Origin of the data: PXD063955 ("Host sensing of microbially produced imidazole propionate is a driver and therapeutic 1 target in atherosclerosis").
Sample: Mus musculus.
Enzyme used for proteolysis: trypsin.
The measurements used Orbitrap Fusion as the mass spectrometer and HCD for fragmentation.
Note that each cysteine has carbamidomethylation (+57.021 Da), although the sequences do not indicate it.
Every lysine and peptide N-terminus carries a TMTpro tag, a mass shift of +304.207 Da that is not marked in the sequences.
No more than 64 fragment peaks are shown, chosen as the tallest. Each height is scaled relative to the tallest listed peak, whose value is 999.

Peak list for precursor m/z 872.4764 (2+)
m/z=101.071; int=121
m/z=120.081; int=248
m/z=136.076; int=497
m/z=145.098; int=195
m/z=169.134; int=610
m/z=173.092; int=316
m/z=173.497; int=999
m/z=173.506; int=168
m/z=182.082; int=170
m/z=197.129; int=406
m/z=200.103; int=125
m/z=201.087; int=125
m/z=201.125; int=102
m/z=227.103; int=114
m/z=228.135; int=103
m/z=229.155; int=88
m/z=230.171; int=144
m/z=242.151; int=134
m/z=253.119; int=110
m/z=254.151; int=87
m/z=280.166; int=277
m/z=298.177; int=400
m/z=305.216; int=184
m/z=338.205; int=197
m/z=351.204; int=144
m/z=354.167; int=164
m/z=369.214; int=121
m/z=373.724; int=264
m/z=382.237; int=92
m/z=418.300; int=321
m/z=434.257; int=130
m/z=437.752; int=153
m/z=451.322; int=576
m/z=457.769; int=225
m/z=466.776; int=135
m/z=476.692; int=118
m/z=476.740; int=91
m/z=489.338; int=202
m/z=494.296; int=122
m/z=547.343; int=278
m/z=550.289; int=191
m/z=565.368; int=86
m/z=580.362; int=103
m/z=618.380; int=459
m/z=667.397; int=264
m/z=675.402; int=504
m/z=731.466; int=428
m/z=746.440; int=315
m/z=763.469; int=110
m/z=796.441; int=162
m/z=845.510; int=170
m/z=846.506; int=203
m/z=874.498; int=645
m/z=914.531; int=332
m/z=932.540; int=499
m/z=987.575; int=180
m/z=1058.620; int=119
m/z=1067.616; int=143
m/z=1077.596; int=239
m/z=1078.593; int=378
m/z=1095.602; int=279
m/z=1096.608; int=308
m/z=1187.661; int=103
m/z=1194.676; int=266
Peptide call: LAELNSYVPVTAY - very strong, 99%
PTMs: only the fixed ones
Monoisotopic mass: 1742.9415 Da
Share of listed intensity explained: 37%
Backbone bonds with an ion: 11 of 12
From protein: Ubiquitin-like modifier-activating enzyme 1 (Uba1, Q02053)
Position in protein: 135-147
Protein's organism: Mus musculus
Neutral mass: 1742.938 Da
Termini: one end was not made by the enzyme
What each peak is: {"182.082": "y1", "253.119": "y2", "354.167": "y3", "550.289": "y5", "418.300": "b1", "489.338": "b2", "618.380": "b3", "731.466": "b4", "845.510": "b5", "932.540": "b6", "1095.602": "b7", "1194.676": "b8", "914.531": "b6-H2O", "1077.596": "b7-H2O", "1067.616": "a7", "280.166": "PVT-H2O internal", "298.177": "PVT internal", "369.214": "PVTA internal", "136.076": "imm. Y", "305.216": "cleaved tag", "1096.608": "b7 isotope"}